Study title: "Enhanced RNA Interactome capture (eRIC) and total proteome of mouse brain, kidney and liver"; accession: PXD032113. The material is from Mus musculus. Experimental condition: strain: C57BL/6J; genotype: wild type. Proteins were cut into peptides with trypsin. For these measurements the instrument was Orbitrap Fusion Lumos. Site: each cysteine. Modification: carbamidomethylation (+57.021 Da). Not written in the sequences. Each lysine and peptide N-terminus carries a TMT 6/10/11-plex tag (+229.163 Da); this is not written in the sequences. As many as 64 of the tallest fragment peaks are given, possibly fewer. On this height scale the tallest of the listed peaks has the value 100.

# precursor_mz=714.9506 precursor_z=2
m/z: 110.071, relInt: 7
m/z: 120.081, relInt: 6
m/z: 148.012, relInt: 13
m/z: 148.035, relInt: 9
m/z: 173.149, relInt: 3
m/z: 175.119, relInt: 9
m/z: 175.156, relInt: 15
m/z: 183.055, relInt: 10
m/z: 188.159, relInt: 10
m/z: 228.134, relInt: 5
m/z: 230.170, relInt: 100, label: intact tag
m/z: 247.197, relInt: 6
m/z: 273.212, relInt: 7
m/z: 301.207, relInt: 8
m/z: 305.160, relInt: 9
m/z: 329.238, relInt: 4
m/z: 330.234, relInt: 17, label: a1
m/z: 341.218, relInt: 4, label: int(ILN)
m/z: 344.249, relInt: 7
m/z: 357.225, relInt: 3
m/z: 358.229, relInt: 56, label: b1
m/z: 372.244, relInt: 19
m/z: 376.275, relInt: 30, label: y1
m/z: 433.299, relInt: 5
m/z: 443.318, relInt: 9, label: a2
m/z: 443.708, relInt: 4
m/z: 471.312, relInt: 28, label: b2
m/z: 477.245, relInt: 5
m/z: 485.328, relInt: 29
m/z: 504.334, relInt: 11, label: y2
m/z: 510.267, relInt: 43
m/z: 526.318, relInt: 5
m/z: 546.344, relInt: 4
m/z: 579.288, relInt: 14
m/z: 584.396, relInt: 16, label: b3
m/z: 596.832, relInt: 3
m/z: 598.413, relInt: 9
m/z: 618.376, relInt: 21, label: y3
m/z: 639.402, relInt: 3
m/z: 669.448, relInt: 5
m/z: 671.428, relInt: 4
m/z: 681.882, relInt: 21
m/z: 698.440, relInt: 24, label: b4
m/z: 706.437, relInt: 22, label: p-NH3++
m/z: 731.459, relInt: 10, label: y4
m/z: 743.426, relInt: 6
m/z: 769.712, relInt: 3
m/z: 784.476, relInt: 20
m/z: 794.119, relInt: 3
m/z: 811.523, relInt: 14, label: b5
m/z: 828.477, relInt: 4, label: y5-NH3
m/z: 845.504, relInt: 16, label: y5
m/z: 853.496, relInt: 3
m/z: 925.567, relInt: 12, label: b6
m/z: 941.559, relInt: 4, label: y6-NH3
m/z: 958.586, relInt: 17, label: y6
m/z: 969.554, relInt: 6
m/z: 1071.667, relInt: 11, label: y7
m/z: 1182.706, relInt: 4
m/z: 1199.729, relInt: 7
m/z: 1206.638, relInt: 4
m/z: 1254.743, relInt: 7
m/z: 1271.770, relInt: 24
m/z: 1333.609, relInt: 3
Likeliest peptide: QILNLNQK
Posterior probability: 99%
Alternatives: none in contention
Mods: only the fixed ones
Chemical formula: C58[13C]8H115N15[15N]2O17
Monoisotopic mass: 1427.8866 Da
Bonds covered: 7 of 7
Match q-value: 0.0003
Protein: Nesprin-2 (Syne2, Q6ZWQ0)
Residues: 4035-4042
Taxon: Mus musculus
Residues whose order the peaks leave open: none